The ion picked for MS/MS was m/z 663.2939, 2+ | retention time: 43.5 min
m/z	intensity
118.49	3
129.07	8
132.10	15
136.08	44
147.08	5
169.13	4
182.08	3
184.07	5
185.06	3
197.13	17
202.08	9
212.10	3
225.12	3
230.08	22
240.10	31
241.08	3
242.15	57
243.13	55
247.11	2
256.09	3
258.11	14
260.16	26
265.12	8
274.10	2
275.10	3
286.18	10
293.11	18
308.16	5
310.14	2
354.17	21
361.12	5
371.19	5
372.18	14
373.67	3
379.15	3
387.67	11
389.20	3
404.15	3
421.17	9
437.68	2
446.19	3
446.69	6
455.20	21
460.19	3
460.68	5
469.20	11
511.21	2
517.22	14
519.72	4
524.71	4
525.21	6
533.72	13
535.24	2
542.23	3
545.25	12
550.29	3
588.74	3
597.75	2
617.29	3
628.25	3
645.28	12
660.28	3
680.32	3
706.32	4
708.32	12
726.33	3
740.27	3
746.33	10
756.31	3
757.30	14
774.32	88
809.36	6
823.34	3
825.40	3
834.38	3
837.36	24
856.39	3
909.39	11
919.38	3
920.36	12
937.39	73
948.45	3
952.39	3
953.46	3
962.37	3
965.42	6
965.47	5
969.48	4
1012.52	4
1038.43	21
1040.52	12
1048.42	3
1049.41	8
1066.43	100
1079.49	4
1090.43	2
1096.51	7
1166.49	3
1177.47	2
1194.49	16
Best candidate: NDMRQEYEQL
Confidence: 0.99
Modified residues: none; Precursor mass error: +1.1 ppm; Intensity explained: 76%; Bond coverage: 8 of 9; Protein: Keratin, type I cytoskeletal 9 (KRT9, P35527); Observed mass: 1324.573 Da; Order taken from the database: N1-D2
Marked peaks: 132.10 is y1 | 136.08 is Imm-Y | 202.08 is a2 | 230.08 is b2 | 240.10 is int(QE-H2O) | 242.15 is y2-H2O | 243.13 is y2-NH3 | 258.11 is int(QE) | 260.16 is y2 | 265.12 is int(EY-CO) | 275.10 is int(EY-H2O) | 293.11 is int(EY) | 361.12 is b3 | 371.19 is y3-H2O | 372.18 is y3-NH3 | 379.15 is b6-NH3²⁺ | 387.67 is b6²⁺ | 389.20 is y3 | 421.17 is int(QEY) | 460.19 is b7-H2O²⁺ | 460.68 is b7-NH3²⁺ | 469.20 is b7²⁺ | 517.22 is b4 | 524.71 is b8-H2O²⁺ | 525.21 is b8-NH3²⁺ | 533.72 is b8²⁺ | 535.24 is y4-NH3 | 545.25 is int(MRQE) | 588.74 is b9-H2O²⁺ | 597.75 is b9²⁺ | 617.29 is a5 | 628.25 is b5-NH3 | 645.28 is b5 | 746.33 is a6 | 756.31 is b6-H2O | 757.30 is b6-NH3 | 774.32 is b6 | 809.36 is y6 | 909.39 is a7 | 919.38 is b7-H2O | 920.36 is b7-NH3 | 937.39 is b7 | 948.45 is y7-NH3 | 965.47 is y7 | 1038.43 is a8 | 1048.42 is b8-H2O | 1049.41 is b8-NH3 | 1066.43 is b8 | 1079.49 is y8-NH3 | 1096.51 is y8 | 1166.49 is a9 | 1177.47 is b9-NH3 | 1194.49 is b9

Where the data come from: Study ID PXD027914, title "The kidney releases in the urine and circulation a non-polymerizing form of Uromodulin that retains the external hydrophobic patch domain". Material from Homo sapiens was analysed. Sample conditions: method: Orbitrap Fusion Lumos, chymotrypsin digest, EThcD. Proteolysis: chymotrypsin. Fragmentation was done with HCD.